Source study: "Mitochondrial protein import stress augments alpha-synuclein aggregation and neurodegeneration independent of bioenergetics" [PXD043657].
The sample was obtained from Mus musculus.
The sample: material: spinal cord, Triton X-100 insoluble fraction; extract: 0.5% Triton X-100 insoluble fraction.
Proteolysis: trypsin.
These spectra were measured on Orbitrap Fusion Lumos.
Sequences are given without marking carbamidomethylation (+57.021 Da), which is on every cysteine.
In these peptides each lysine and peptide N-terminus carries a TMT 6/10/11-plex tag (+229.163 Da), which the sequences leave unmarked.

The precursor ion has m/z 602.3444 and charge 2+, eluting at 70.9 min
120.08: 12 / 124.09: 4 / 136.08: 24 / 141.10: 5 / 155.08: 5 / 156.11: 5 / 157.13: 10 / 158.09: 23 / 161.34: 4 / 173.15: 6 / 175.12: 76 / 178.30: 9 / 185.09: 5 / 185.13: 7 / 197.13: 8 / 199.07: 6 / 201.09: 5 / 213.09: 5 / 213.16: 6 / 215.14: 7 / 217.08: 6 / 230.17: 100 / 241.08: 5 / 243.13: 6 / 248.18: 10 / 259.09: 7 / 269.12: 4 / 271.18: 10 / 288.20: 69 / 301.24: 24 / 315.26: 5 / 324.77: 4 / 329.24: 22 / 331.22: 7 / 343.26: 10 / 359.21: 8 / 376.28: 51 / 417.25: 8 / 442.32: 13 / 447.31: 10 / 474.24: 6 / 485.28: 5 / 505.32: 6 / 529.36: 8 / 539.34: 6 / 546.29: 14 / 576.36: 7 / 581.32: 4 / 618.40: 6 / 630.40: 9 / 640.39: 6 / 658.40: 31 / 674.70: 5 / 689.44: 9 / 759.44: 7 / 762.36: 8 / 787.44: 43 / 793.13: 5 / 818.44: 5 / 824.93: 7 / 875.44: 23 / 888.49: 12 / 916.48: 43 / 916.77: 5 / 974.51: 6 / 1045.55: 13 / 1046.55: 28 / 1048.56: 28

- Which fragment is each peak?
  175.12 y1; 288.20 y2; 417.25 y3; 546.29 y4; 762.36 y6; 875.44 y7; 329.24 b1; 442.32 b2; 529.36 b3; 658.40 b4; 787.44 b5; 916.48 b6; 158.09 y1-NH3; 271.18 y2-NH3; 640.39 b4-H2O; 301.24 a1; 630.40 a4; 759.44 a5; 888.49 a6; 199.07 SE-H2O internal; 215.14 EI-CO internal; 217.08 SE internal; 241.08 EE-H2O internal; 243.13 EI internal; 259.09 EE internal; 230.17 cleaved tag

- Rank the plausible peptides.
  VLSEEEIR, secure, 99%

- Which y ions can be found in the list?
  y1, y2, y3, y4, y6 and y7.

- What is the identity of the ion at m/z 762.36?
  Identity of m/z 762.36: y6 - the last 6 residues (SEEEIR), charge 1+.

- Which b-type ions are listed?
  b1, b2, b3, b4, b5 and b6.

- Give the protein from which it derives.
  Pentraxin-related protein PTX3 (Ptx3, P48759), residues 342 to 349.